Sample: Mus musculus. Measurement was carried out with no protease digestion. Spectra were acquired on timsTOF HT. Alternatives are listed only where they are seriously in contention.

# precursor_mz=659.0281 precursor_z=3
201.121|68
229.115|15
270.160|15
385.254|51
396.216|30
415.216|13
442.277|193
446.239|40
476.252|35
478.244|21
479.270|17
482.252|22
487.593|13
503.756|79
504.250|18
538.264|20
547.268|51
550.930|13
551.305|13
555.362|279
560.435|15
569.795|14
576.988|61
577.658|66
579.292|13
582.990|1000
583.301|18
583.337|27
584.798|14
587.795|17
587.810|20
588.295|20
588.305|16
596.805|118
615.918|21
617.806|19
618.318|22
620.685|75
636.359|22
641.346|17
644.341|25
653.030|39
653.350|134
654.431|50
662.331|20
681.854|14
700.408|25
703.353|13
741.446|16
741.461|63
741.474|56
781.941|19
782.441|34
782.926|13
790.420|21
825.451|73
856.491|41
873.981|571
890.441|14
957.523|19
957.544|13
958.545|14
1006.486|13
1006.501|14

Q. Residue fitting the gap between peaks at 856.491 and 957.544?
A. Here the gap is 101.053, a match for threonine (T) with its residue mass of 101.048.

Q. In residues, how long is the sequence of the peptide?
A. Length: 17 residues.

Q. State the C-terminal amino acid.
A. The residue is arginine (R).

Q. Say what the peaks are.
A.
y3 +PIR 385.254
y4 +G 442.277
y5 +I 555.362
y6 +V 654.431
y7 +S 741.461
y8 +D 856.491
y9 +T 957.544
y9(2+) 479.270
y11(2+) +WK 636.359
y12(2+) +K 700.408
y13(2+) +Y 781.941
y14(2+) +S 825.451
y15(2+) +P 873.981
y15(3+) 582.990
y16(3+) +I 620.685
b2 +DI 229.115
b7 890.441
b10(2+) +KTD 617.806
a2 201.121
prec-18(3+) 653.030
prec-17(3+) 653.350
int DSVI 415.216
int PSYK 476.252
int YKW 478.244
int PSYKW 662.331
int PSYKWK 790.420
y13(2+) isotope 782.441
y9 isotope 958.545

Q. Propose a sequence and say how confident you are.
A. DIPSYKWKTDSVIGPIR
Chance of being right: 99%
Other candidates: none